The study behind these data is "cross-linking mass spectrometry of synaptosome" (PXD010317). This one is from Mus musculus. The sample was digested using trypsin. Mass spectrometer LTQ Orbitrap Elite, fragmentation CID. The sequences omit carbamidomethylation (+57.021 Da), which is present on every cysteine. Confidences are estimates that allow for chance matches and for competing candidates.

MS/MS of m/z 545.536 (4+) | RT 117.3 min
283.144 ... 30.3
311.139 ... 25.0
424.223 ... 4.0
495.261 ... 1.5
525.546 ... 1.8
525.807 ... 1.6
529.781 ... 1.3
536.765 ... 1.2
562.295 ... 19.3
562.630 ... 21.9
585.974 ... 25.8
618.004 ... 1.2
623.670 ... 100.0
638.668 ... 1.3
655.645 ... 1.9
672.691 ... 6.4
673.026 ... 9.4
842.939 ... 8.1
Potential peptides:
1) YFIAPSGHGLKPLDIEFM(+15.99)K: weak
Peaks accounted for:
842.939  y15 2+
562.295  y15 3+
585.974  y16 3+
623.670  y17 3+
672.691  y18 3+
311.139  b2
424.223  b3
495.261  b4
283.144  a2
562.630  y15 3+ isotope
673.026  y18 3+ isotope